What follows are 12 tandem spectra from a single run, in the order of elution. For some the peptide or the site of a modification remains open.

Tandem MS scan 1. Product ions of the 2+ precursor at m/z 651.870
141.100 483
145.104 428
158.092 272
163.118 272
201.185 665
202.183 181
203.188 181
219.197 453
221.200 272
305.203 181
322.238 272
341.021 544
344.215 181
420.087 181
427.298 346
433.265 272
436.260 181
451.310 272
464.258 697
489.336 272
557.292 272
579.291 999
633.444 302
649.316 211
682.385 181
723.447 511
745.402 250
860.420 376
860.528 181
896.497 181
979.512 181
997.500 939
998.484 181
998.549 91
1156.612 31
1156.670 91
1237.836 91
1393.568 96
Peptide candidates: none found

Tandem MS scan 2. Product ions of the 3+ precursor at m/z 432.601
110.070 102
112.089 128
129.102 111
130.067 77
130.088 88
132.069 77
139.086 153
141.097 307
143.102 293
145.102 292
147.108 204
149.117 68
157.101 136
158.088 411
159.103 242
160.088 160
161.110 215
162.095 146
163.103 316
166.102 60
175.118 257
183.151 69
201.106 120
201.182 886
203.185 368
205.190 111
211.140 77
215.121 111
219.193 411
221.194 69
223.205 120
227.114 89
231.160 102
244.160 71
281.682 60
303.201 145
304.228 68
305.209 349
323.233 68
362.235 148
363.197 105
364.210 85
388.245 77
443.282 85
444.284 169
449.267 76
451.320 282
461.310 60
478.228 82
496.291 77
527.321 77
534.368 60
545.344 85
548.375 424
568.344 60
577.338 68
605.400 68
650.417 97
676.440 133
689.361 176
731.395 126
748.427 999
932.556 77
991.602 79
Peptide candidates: unassigned

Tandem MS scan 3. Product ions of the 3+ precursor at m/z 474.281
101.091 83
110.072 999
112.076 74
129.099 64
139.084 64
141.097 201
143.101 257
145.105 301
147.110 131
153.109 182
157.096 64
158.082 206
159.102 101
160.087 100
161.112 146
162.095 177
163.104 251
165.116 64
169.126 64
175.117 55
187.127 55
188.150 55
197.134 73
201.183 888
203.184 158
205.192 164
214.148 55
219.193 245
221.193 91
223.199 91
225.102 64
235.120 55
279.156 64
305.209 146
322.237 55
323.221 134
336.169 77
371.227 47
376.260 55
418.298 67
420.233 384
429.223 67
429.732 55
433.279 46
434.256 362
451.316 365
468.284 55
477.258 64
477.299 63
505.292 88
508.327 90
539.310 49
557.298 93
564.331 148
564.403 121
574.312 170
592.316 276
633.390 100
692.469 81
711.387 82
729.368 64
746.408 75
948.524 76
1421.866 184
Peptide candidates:
* [+304.2054]-EASHQLK[+304.2054]	good, 85%
* something else	speculative, 15%
Modifications: an iTRAQ 8-plex tag on the N-terminus and an iTRAQ 8-plex tag on K7
Share of listed intensity explained: 30%
Backbone bonds with an ion: 6 of 6
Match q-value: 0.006
Stretches of unproven order: none
Fragment ions:
110.07 → imm(H)
429.22 → b_5++
434.26 → b_1
451.32 → y_1
468.28 → precursor-H2O+++
477.26 → b_6-NH3++
477.30 → a_2
505.29 → b_2
564.33 → a_3
564.40 → y_2
574.31 → b_3-H2O
592.32 → b_3
692.47 → y_3

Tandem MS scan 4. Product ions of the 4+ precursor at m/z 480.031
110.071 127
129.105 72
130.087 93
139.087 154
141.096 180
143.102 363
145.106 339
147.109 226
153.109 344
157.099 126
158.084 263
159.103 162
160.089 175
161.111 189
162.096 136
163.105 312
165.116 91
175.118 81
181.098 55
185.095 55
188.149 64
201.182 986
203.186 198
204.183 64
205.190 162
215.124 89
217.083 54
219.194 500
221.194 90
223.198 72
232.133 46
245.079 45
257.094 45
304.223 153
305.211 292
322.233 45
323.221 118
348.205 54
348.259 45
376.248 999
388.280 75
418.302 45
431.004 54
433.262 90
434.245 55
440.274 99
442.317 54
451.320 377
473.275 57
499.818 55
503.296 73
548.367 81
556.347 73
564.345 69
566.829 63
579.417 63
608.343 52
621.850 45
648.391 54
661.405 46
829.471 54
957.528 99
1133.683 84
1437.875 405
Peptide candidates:
* [+304.2054]-APTTDEDK[+304.2054]K[+304.2054]	good, 95%
Modifications: an iTRAQ 8-plex tag on the N-terminus, an iTRAQ 8-plex tag on K8 and an iTRAQ 8-plex tag on K9
Share of listed intensity explained: 20%
Backbone bonds with an ion: 6 of 8
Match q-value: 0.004
Stretches of unproven order: P2-T4
Fragment ions:
305.21 → tag ion
348.26 → a_1
376.25 → b_1
442.32 → y_2++
451.32 → y_1
499.82 → y_3++
556.35 → b_3-H2O
564.35 → y_4++
621.85 → y_5++

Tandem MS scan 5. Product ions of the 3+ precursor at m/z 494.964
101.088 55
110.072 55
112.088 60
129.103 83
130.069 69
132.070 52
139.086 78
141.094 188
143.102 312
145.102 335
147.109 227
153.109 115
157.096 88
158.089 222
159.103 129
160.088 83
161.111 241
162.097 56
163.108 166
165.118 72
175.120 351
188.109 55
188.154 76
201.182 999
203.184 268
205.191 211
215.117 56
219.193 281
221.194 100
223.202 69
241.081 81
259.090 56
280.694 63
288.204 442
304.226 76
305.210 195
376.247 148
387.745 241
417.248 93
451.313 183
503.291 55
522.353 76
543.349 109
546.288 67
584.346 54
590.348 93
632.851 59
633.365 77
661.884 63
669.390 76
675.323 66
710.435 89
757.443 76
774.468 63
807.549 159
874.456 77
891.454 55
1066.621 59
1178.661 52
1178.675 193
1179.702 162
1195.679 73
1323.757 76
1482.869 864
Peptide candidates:
* [+304.2054]-AK[+304.2054]EEELR	good, 90%
Modifications: an iTRAQ 8-plex tag on the N-terminus and an iTRAQ 8-plex tag on K2
Share of listed intensity explained: 28%
Backbone bonds with an ion: 6 of 6
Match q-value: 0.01
Stretches of unproven order: none
Fragment ions:
112.09 → imm(R-NH3)
158.09 → y_1-NH3
175.12 → y_1
288.20 → y_2
305.21 → tag ion
376.25 → b_1
417.25 → y_3
546.29 → y_4
675.32 → y_5
1066.62 → b_4
1178.66 → b_5-NH3
1195.68 → b_5
1482.87 → precursor

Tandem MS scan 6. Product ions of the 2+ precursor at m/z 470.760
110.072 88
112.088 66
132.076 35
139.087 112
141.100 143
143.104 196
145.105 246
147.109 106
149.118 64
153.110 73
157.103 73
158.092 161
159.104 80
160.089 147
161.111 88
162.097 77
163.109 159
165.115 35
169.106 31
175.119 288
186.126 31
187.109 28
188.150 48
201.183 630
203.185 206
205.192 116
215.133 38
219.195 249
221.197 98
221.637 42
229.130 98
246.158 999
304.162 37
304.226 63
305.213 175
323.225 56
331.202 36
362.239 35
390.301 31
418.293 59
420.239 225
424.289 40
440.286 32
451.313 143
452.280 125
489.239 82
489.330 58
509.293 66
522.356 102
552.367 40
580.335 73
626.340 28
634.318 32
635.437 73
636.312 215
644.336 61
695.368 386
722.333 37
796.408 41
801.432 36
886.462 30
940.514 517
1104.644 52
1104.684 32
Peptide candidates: not identified

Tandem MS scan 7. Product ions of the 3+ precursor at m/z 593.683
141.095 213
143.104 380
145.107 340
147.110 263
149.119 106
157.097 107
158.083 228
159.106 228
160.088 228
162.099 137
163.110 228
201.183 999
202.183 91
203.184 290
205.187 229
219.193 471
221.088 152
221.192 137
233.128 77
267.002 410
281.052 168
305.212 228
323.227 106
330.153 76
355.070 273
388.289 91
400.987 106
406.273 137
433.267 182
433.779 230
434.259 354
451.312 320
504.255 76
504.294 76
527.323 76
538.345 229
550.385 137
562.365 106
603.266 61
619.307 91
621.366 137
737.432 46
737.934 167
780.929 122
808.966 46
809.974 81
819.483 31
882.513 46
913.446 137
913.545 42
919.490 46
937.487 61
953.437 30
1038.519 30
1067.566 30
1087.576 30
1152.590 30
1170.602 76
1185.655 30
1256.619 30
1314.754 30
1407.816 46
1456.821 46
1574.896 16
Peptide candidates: no reliable match

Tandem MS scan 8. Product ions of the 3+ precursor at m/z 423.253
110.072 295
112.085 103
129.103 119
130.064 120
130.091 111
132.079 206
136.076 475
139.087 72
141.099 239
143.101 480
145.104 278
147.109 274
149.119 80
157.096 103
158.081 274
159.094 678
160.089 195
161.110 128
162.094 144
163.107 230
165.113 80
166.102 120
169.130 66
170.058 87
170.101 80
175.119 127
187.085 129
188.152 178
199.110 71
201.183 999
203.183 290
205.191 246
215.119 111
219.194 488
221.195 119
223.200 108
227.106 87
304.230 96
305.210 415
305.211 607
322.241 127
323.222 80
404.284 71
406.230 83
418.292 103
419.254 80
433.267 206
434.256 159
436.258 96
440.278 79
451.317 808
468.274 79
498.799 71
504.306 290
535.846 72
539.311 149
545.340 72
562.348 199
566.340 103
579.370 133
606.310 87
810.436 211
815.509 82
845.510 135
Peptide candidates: none found

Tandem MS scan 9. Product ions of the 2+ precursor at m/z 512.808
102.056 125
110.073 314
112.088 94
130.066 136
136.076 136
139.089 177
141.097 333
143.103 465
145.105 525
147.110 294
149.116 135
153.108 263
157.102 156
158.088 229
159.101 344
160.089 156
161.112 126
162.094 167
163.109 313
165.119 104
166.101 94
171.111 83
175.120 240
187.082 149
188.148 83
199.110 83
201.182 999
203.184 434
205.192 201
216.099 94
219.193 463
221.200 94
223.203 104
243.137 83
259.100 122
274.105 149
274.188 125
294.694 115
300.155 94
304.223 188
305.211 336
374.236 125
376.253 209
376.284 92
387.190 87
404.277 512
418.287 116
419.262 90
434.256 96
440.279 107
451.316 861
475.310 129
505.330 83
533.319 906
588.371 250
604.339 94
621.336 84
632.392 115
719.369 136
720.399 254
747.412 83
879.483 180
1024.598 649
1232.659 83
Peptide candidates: unassigned

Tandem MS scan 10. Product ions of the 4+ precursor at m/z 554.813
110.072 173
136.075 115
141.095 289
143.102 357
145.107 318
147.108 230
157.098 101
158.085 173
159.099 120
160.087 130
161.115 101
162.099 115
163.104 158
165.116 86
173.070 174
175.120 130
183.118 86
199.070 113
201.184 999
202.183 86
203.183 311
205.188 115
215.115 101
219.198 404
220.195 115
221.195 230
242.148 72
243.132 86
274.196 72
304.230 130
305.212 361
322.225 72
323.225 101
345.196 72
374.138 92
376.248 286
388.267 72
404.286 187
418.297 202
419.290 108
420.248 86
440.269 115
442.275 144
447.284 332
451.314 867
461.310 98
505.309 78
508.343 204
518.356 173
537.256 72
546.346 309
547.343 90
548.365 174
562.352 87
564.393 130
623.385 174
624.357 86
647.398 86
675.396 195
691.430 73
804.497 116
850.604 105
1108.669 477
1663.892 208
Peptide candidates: no reliable match

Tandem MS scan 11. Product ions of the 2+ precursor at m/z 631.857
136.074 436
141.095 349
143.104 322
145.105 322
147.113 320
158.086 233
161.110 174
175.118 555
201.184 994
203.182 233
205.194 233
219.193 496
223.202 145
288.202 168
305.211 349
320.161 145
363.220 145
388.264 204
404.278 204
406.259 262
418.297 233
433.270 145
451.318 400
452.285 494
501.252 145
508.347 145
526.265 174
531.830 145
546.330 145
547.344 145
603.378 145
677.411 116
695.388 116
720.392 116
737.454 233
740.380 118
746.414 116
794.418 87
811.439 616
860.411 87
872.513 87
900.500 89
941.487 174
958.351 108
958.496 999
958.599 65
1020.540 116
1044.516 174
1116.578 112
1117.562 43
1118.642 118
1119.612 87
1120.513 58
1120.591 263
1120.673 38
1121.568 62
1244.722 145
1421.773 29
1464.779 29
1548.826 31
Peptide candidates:
* [+304.2054]-FATLYSTR	fair, 70%
* something else	speculative, 30%
Fragment ions:
136.07 → imm(Y)
175.12 → y_1
452.29 → b_1
526.27 → y_4
737.45 → b_4
740.38 → y_6
794.42 → y_7-NH3
811.44 → y_7
900.50 → b_5

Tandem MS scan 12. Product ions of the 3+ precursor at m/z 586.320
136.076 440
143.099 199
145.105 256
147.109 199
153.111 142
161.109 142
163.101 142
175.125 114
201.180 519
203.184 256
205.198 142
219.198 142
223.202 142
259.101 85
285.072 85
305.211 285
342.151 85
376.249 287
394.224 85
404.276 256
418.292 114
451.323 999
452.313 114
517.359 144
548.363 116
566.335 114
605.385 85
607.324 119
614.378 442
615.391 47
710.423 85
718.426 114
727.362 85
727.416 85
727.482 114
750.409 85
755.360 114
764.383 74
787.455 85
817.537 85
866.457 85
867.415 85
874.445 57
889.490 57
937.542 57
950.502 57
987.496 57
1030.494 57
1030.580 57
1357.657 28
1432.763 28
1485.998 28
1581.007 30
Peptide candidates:
* [+304.2054]-VLSNC[+45.9877]YIYK[+304.2054]	fair, 70%
* something else	speculative, 30%
Fragment ions:
136.08 → imm(Y)
305.21 → tag ion
404.28 → b_1
451.32 → y_1
517.36 → b_2
614.38 → y_2
710.42 → y_3-NH3
718.43 → b_4
867.42 → b_5
1030.49 → b_6

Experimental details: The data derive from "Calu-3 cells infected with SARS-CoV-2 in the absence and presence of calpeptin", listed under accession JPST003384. Organism(s): Homo sapiens. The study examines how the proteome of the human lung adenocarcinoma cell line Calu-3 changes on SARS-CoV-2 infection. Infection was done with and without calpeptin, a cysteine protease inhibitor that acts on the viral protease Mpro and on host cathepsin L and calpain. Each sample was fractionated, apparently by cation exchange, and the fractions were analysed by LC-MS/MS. Experimental condition: strain: Calu-3; material: cells. Cleavage enzyme: trypsin. MS used: TripleTOF 5600.